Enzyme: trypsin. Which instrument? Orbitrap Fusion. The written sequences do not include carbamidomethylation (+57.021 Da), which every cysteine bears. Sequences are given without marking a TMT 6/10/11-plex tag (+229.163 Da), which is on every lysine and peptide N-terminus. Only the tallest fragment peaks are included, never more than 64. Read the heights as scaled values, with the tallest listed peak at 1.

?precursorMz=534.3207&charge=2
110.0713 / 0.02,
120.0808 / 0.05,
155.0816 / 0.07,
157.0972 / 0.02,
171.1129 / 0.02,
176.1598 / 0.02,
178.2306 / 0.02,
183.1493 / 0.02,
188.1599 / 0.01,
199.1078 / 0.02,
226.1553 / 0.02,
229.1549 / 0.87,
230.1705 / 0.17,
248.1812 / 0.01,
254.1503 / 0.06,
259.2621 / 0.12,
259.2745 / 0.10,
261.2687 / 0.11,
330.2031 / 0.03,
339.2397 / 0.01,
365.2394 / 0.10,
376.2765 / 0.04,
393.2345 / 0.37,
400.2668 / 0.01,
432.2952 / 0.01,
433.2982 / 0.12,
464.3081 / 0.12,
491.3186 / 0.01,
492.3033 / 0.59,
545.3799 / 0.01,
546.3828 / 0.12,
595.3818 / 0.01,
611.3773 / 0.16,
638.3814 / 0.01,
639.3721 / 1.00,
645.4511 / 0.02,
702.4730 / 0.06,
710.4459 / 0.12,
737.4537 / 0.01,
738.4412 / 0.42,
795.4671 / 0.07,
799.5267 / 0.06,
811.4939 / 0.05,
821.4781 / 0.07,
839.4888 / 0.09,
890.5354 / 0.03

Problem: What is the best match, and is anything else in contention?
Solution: YVFVTPL
Confidence: fairly high
Competing matches: -

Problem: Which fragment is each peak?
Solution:
y2	229.1549
y3	330.2031
b1	393.2345
b2	492.3033
b3	639.3721
b4	738.4412
b5	839.4888
b5-H2O	821.4781
a1	365.2394
a2	464.3081
a3	611.3773
a4	710.4459
a5	811.4939
TP-CO internal	171.1129
TP internal	199.1078
Imm-F	120.0808
tag ion	230.1705

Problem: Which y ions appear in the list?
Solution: y2 and y3.